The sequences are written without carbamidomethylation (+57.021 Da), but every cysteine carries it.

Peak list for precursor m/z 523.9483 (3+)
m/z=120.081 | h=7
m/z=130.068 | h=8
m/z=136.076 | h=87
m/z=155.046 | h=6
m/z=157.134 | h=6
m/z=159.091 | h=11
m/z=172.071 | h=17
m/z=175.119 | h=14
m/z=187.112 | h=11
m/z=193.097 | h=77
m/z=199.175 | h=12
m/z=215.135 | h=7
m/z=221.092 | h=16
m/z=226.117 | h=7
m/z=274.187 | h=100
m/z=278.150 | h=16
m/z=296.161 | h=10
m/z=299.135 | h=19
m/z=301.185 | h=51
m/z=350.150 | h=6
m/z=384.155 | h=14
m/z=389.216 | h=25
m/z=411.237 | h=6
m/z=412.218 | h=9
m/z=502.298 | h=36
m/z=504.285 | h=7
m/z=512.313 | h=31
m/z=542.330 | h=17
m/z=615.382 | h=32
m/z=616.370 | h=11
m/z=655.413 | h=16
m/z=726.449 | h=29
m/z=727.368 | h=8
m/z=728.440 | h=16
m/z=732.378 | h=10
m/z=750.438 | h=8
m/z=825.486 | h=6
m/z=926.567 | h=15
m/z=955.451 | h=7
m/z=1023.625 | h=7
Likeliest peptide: GYYYPPTLLLDVR
Chance of being right: 99%
Modified residues: none
Elemental formula: C76H112N16O20
Theoretical neutral mass: 1568.8239 Da
Explained intensity: 61%
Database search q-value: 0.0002
Measured neutral mass: 1568.823 Da
Order not fixed by the main ion series: G1-Y2, P6-L8
Assigned peaks:
mz,ion
136.08,immonium Y
175.12,y1
193.10,a2
221.09,b2
274.19,y2
278.15,internal PPT-H2O
296.16,internal PPT
384.16,b3
389.22,y3
502.30,y4
512.31,y9++
615.38,y5
926.57,y8
955.45,b8
1023.63,y9

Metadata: Biological source: Escherichia coli. The digest was prepared with trypsin. MS used: Q Exactive HF.